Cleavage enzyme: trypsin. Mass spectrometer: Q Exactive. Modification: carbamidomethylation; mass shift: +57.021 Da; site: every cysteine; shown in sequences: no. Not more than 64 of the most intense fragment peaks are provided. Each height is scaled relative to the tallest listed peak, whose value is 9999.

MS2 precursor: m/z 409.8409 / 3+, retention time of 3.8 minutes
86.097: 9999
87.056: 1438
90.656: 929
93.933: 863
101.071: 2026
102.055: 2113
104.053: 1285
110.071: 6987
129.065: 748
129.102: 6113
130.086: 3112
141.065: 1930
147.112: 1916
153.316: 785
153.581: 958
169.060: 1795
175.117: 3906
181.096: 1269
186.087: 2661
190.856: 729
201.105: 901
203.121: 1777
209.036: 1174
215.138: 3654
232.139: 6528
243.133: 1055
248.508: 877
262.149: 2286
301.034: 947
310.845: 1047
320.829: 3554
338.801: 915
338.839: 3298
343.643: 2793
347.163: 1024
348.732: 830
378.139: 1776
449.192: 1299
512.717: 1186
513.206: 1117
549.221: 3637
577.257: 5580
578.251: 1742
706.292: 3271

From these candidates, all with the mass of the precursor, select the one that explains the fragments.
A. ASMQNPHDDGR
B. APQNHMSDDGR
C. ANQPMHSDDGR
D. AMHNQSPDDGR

C.

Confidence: very high, 99%
Peak labels:
mz,ion
175.12,y1
232.14,y2
347.16,y3
549.22,y5
343.64,y6²⁺
186.09,b2
512.72,y9-H2O²⁺
513.21,y9-NH3²⁺
169.06,b2-NH3
87.06,immonium N
101.07,immonium Q
104.05,immonium M
110.07,immonium H